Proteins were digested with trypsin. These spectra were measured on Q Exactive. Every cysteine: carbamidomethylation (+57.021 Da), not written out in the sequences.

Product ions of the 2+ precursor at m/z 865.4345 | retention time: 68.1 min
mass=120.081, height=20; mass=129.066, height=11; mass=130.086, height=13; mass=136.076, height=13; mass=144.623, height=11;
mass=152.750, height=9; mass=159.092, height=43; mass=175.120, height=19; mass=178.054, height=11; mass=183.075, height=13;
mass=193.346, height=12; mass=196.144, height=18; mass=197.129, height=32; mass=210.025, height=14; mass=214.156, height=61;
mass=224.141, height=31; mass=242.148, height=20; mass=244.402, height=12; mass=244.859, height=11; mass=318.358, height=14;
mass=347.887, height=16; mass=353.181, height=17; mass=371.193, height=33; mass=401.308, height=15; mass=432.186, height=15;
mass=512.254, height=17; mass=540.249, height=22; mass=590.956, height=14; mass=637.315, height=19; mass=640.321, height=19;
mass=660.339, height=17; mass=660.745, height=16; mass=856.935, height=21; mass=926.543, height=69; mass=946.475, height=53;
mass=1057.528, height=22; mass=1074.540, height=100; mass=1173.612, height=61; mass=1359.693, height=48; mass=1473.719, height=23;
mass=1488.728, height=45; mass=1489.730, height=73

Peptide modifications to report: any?
Negative.

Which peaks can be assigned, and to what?
120.081 [Imm-F]; 136.076 [Imm-Y]; 159.092 [Imm-W]; 175.120 [y1]; 214.156 [a2]; 224.141 [b2-H2O]; 242.148 [b2]; 353.181 [b3-H2O]; 371.193 [b3]; 540.249 [b4-NH3]; 856.935 [parent-NH3²⁺]; 946.475 [y7]; 1057.528 [y8-NH3]; 1074.540 [y8]; 1173.612 [y9]; 1359.693 [y10]; 1488.728 [y11]; 1489.730 [y11 M+1]

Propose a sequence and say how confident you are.
QIEWVQSFYQVFR
How sure: 99%

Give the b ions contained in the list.
b2 and b3.

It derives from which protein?
Adenylyl cyclase-associated protein (FUG_LOCUS511960, A0A2H3HB48, Gibberella zeae), residues 219 to 231.

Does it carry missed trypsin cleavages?
No site was missed.

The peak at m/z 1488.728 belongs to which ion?
The peak at m/z 1488.728 is the ion y11, which here means the last 11 residues (EWVQSFYQVFR), charge 1+.